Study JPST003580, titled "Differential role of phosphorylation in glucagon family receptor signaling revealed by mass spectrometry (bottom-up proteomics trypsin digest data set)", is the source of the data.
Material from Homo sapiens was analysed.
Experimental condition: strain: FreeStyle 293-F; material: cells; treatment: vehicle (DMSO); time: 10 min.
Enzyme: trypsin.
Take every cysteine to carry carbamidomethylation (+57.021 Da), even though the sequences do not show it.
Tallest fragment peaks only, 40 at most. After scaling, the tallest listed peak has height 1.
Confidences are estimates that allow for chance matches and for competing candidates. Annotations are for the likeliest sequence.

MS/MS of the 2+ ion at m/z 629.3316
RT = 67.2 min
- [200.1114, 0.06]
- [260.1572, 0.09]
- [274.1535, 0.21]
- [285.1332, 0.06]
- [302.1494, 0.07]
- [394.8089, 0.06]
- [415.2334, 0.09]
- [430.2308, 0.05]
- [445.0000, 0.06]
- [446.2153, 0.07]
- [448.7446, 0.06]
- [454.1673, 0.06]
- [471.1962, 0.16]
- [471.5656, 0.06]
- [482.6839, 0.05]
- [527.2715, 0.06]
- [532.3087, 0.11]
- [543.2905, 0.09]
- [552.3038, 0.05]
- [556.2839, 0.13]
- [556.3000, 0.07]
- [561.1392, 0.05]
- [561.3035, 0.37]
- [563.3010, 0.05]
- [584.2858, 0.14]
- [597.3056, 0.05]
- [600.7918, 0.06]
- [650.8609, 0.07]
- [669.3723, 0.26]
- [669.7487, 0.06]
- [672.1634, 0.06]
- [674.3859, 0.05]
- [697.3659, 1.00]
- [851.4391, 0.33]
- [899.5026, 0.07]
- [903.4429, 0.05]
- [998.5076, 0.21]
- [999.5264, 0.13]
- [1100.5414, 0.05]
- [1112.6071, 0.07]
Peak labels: y2 = 260.1572; b2 = 285.1332; int. PGF = 302.1494; int. LPGF = 415.2334; b4 = 471.1962; a5 = 556.2839; b10 2+ = 556.3000; y5 = 561.3035; b5 = 584.2858; a6 = 669.3723; y6 = 674.3859; b6 = 697.3659; b8 = 851.4391; b9 = 998.5076
Peptide: HFADLLPGFLQ
Reliability: high
Lower-ranked matches: none in contention
Modified residues: none
Theoretical neutral mass: 1256.6554 Da
Precursor error: -5.3 ppm
Explained intensity: 62%
Bond coverage: 7 of 10
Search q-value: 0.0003
Protein's organism: Homo sapiens
Observed mass: 1256.649 Da
Termini: one end was not made by the enzyme
Order not fixed by the main ion series: H1-F2, A3-D4, P7-G8